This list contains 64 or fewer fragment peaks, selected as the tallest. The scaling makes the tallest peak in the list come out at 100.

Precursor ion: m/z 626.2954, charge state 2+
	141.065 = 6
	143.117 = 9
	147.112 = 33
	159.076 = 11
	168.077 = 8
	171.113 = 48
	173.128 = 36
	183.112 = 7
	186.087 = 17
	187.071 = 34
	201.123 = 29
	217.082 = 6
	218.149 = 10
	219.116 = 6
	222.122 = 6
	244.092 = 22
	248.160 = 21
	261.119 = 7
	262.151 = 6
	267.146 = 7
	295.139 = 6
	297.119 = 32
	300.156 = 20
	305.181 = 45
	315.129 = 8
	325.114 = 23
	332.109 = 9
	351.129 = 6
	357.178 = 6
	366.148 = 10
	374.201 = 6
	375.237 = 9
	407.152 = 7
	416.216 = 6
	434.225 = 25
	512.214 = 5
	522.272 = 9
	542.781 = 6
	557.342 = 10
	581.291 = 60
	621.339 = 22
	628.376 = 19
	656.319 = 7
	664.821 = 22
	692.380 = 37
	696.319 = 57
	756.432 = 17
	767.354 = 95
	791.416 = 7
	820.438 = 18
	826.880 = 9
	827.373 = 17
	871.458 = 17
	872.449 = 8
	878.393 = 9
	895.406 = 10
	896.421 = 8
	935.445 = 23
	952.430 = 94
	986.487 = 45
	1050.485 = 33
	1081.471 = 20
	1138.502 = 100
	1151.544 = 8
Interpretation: IGEGQADFESAK
Estimated confidence: 99%
Chemical formula: C53H82N14O21 | Precursor error: -1.3 ppm | Explained intensity: 61% | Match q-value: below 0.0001 | Taxon: Bdellovibrio bacteriovorus
Peak annotations: 1138.502 -> y11; 767.354 -> y7; 952.430 -> y9; 581.291 -> y5; 696.319 -> y6; 171.113 -> b2; 305.181 -> y3; 187.071 -> GE internal; 147.112 -> y1; 297.119 -> EGQ-H2O internal; 201.123 -> y2-NH3; 434.225 -> y4; 244.092 -> GEG internal; 300.156 -> b3; 1081.471 -> y10; 186.087 -> GQ internal; 159.076 -> SA internal; 218.149 -> y2; 895.406 -> y8; 143.117 -> a2; 878.393 -> y8-NH3; 315.129 -> EGQ internal; 357.178 -> b4; 141.065 -> SA-H2O internal; 416.216 -> y4-H2O; 217.082 -> ES internal

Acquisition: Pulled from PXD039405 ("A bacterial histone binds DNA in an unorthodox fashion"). Experimental condition: organism: Bdellovibrio bacteriovorus; material: cells; extract: whole cell extract; method: Q Exactive, HCD, 120 min gradient. For digestion, trypsin was used. Tandem mass spectra were obtained by HCD.